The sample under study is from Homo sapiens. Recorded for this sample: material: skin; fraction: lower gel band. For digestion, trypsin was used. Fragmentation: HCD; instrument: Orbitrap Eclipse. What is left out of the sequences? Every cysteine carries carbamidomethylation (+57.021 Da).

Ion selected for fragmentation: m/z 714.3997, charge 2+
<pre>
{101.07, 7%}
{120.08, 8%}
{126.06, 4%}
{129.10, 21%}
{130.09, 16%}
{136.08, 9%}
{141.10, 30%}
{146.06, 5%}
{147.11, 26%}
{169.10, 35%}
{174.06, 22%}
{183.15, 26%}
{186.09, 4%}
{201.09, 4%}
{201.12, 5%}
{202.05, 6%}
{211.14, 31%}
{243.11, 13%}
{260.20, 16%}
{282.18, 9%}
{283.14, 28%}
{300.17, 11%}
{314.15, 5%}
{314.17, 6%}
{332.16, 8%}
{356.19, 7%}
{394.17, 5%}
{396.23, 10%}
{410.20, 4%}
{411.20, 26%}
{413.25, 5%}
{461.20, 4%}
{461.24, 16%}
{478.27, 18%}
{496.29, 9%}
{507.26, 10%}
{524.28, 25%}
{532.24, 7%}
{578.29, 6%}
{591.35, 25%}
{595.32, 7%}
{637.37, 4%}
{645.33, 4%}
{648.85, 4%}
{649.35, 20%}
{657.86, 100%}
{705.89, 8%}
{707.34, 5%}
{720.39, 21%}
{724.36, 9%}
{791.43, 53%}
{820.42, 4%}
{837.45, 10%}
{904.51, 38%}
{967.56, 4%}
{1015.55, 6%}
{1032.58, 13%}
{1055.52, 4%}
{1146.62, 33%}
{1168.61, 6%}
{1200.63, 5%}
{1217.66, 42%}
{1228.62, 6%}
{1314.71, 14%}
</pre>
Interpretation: IPANQLAELW[Dioxidation]LK [fairly high]
Matched intensity: 87%
Cleavages seen: 11 of 11
Marked peaks: 147.11: y1 +K | 260.20: y2 +L | 478.27: y3 +W[Dioxidation] | 591.35: y4 +L | 720.39: y5 +E | 791.43: y6 +A | 904.51: y7 +L | 1032.58: y8 +Q | 1146.62: y9 +N | 1217.66: y10 +A | 1314.71: y11 +P | 657.86: y11++ | 211.14: b2 +IP | 282.18: b3 +A | 396.23: b4 +N | 524.28: b5 +Q | 637.37: b6 +L | 837.45: b8 +AE | 1168.61: b10 +LW[Dioxidation] | 129.10: y1-H2O | 130.09: y1-NH3 | 461.24: y3-NH3 | 1015.55: y8-NH3 | 1200.63: y10-NH3 | 648.85: y11-H2O++ | 649.35: y11-NH3++ | 507.26: b5-NH3 | 820.42: b8-NH3 | 183.15: a2 | 496.29: a5 | 705.89: p-NH3++ | 141.10: internal PA-CO | 169.10: internal PA | 186.09: internal AN | 201.09: internal AE | 243.11: internal NQ | 283.14: internal PAN | 314.15: internal ANQ | 314.17: internal LAE | 332.16: internal LW[Dioxidation] | 356.19: internal NQL | 411.20: internal PANQ | 461.20: internal ELW[Dioxidation] | 532.24: internal AELW[Dioxidation] | 595.32: internal PANQLA | 101.07: imm Q